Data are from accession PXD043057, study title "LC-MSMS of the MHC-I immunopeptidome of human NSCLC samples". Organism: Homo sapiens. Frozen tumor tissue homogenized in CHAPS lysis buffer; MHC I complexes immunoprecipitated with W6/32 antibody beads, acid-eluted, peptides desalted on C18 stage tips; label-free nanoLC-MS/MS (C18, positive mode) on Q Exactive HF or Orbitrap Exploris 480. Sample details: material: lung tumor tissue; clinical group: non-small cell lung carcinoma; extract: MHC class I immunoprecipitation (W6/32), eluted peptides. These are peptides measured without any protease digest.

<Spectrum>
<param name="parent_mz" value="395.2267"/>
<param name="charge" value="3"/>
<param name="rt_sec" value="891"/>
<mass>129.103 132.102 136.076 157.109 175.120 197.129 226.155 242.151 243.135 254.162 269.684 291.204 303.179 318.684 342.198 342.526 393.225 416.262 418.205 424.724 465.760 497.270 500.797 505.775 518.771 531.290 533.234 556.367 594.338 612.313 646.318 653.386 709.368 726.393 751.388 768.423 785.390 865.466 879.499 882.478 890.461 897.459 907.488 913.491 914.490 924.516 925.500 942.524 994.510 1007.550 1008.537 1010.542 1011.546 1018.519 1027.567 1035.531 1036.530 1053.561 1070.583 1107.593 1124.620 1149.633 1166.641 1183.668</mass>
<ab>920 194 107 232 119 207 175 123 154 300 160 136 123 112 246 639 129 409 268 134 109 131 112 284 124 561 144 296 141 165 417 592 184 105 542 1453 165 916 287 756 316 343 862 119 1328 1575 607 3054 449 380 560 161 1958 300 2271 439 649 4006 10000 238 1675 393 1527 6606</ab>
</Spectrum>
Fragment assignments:
132.102 y1
416.262 y3
531.290 y4
646.318 y5
465.760 y7²⁺
1027.567 y8
254.162 b2
269.684 b4²⁺
653.386 b5
924.516 b7
242.151 y2-H2O
243.135 y2-NH3
785.390 y6-NH3
913.491 y7-NH3
1010.542 y8-NH3
505.775 y8-NH3²⁺
318.684 b5-NH3²⁺
751.388 b6-NH3
907.488 b7-NH3
1183.668 precursor
612.313 int. PKRDD
Best candidate: RPKRDDRQL
Estimated probability: 99%
Also possible: none close
Mods: none
Elemental formula: C48H86N20O15
Calculated mass: 1182.6582 Da
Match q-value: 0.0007
From protein: Intraflagellar transport protein 122 homolog (IFT122, Q9HBG6)
Position in protein: 1117-1125